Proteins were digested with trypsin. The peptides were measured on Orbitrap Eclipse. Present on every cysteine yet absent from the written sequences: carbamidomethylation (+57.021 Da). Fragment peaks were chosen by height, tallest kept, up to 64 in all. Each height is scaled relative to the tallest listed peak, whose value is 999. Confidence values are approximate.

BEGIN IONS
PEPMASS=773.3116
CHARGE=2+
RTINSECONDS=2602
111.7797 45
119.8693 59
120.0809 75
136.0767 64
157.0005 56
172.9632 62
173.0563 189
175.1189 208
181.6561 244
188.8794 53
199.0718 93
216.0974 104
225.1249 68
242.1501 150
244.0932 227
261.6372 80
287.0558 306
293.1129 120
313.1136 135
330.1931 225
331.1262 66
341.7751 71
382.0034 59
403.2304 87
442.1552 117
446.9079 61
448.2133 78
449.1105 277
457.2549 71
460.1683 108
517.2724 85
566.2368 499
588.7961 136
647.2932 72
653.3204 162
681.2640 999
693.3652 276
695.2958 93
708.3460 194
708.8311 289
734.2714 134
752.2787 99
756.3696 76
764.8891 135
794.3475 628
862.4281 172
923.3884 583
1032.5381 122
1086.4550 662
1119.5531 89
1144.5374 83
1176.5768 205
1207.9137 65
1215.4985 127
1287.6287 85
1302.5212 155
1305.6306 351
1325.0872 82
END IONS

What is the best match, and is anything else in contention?
DGASEYEIN(deam)GSSCR (0.99)

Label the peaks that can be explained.
mz,ion
136.0767,Y immonium
173.0563,b(2)
175.1189,y(1)
216.0974,a(3)
244.0932,b(3)
293.1129,internal-EY
313.1136,b(4)-H2O
331.1262,b(4)
442.1552,b(5)-H2O
460.1683,b(5)
566.2368,y(5)
681.2640,y(6)
734.2714,b(7)-H2O
752.2787,b(7)
794.3475,y(7)
923.3884,y(8)
1086.4550,y(9)
1215.4985,y(10)
1302.5212,y(11)

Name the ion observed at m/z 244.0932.
The signal at m/z 244.0932 corresponds to b(3), namely the first 3 residues (DGA), charge 1+.

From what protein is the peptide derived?
Chromosome partition protein Smc (smc, P9WGF3), residues 107 to 120.

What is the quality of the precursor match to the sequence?
Theoretical m/z = 773.3097, thus error = +2.4 ppm.